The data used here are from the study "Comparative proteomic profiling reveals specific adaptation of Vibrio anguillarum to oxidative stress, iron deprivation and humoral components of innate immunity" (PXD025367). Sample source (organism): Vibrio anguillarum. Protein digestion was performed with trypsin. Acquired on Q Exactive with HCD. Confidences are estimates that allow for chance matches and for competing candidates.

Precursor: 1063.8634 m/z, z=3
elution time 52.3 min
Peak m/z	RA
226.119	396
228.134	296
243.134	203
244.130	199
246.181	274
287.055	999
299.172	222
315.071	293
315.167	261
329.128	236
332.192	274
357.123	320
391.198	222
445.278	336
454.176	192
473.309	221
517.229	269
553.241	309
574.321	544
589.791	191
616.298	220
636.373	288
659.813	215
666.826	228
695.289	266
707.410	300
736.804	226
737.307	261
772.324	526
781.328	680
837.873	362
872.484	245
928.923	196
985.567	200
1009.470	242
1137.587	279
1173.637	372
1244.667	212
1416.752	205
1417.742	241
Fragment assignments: 332.19 [y3 +QGK], 445.28 [y4 +L], 574.32 [y5 +E], 872.48 [y8 +NAI], 985.57 [y9 +L], 1173.64 [y11 +GM], 1244.67 [y12 +A], 1416.75 [y14 +TA], 357.12 [b3 +C(cam)N(-nh3)V], 454.18 [b4 +P], 553.24 [b5 +V], 695.29 [b12++], 781.33 [b14++ +TA], 837.87 [b15++ +I], 315.17 [y3-NH3], 736.80 [b13-H2O++], 772.32 [b14-H2O++], 928.92 [b17-H2O++], 329.13 [a3], 226.12 [int(TAA-H2O)], 228.13 [int(LN)], 243.13 [int(IE)], 244.13 [int(TAA)], 299.17 [int(LNA)], 737.31 [b13-H2O++ isotope]
Rank 1: C(cam)N(-nh3)VPVFHDDQHGTAIVTAAGMLNAIELQGK [tentative]
Precursor neutral mass: 3188.568 Da